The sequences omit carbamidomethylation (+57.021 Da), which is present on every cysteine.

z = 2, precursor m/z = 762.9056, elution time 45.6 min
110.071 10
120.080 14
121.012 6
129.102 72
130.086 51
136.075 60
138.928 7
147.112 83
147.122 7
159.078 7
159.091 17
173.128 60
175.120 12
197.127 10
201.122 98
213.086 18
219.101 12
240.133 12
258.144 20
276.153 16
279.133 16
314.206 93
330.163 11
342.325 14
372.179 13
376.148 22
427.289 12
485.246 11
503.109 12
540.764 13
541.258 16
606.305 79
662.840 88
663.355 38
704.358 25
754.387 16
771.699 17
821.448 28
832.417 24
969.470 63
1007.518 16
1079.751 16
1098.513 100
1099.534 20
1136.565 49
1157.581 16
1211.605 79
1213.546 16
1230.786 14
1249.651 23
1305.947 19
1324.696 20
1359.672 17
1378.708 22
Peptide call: SLILEHQWELEK [very high, 99%]
Mods: none
Monoisotopic mass: 1523.7984 Da
Error: -1.1 ppm
Matched intensity: 74%
Protein match: Kinesin-like protein KIF1B (KIF1B, O60333)
Location: 1487-1498
Protein's organism: Homo sapiens
Neutral mass: 1523.797 Da
Order taken from the database: S1-L2
Identified fragments:
1098.513	y8+
201.122	b2+
314.206	b3+
662.840	y10++
147.112	y1+
606.305	y9++
1211.605	y9+
129.102	y1-H2O+
969.470	y7+
173.128	a2+
130.086	y1-NH3+
1136.565	b9+
821.448	b7+
704.358	y5+
832.417	y6+
1249.651	b10+
1378.708	b11+
1324.696	y10+
258.144	y2-H2O+
159.091	imm. W
1007.518	b8+
541.258	y8-NH3++
754.387	parent-NH3++
276.153	y2+
540.764	y8-H2O++
427.289	b4+
485.246	y7++
110.071	imm. H

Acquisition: Sampled organism(s): Homo sapiens. Spectra were acquired by HCD fragmentation.